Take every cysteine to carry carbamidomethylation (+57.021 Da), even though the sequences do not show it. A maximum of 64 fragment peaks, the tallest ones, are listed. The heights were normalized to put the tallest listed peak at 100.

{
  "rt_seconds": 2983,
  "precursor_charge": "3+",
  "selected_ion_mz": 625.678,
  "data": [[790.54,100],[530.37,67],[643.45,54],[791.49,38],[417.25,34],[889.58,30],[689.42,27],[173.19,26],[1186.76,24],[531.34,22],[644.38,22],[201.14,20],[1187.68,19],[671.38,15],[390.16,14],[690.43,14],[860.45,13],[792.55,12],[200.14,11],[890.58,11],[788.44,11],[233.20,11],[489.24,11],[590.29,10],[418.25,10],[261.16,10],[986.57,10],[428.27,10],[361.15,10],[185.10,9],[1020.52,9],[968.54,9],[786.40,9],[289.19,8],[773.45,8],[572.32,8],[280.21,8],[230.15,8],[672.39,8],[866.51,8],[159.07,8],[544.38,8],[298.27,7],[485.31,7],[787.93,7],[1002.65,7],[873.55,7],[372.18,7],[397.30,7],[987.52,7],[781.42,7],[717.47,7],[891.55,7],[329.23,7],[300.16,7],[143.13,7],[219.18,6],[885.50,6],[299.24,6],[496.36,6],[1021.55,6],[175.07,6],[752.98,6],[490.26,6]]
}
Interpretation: SICTQVPSLVFLLQNR, 0.99
PTMs: only the fixed ones | Monoisotopic mass: 1874.0084 Da | Share of listed intensity explained: 71% | Bonds covered: 13 of 15 | Protein match: Transcriptional regulator, ArsR family (Nmar_1352, A9A2K9) | Position in protein: 77-92 | Order taken from the database: S1-I2, T4-Q5
Annotated peaks:
173.19,a2
175.07,y1
201.14,b2
289.19,y2
361.15,b3
417.25,y3
418.25,y3+i
428.27,b8-H2O^2
530.37,y4
531.34,y4+i
572.32,b5-H2O
590.29,b5
643.45,y5
644.38,y5+i
671.38,b6-H2O
689.42,b6
690.43,b6+i
773.45,y6-NH3
786.40,b7
790.54,y6
791.49,y6+i
873.55,b8
885.50,y15-H2O^2
889.58,y7
890.58,y7+i
968.54,b9-H2O
986.57,b9
987.52,b9+i
1002.65,y8
1186.76,y10
1187.68,y10+i

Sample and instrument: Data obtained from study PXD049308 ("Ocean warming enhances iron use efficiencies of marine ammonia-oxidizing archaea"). Organism: Nitrosopumilus maritimus SCM1. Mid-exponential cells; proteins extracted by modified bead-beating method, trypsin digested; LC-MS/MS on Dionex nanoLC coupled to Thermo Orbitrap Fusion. Enzyme: trypsin. Acquisition instrument: Orbitrap Fusion. MS2 resolution: low (0.5 m/z tolerance).